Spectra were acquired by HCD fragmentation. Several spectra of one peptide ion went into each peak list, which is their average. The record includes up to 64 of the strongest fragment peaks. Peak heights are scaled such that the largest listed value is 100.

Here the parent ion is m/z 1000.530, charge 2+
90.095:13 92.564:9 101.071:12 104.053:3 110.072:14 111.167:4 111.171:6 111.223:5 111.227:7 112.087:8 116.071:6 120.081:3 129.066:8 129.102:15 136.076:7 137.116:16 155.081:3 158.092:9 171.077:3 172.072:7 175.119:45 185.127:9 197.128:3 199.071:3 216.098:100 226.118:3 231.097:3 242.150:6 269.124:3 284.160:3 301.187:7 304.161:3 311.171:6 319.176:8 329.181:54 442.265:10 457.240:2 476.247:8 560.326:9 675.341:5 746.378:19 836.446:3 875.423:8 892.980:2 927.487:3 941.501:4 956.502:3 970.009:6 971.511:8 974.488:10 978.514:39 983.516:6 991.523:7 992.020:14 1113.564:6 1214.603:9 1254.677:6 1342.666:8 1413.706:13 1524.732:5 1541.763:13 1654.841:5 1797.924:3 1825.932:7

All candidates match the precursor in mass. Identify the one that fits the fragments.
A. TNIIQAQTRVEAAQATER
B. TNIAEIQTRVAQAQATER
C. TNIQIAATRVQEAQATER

Pick A, TNIIQAQTRVEAAQATER.

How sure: almost certain
Ion assignments: Imm-Q = 101.071, Imm-R-NH3 = 112.087, y1-NH3 = 158.092, y1 = 175.119, b2-NH3 = 199.071, b2 = 216.098, int(TE) = 231.097, int(IQ) = 242.150, a3 = 301.187, y2 = 304.161, b3-H2O = 311.171, b3 = 329.181, b4 = 442.265, y4 = 476.247, y6 = 675.341, y7 = 746.378, y15++ = 836.446, y8 = 875.423, y16++ = 892.980, y9 = 974.488, precursor-H2O++ = 991.523, precursor-NH3++ = 992.020, y10-NH3 = 1113.564, y11-NH3 = 1214.603, b11 = 1254.677, y12-NH3 = 1342.666, y13-NH3 = 1413.706, y14-NH3 = 1541.763, y15-NH3 = 1654.841, a17 = 1797.924, b17 = 1825.932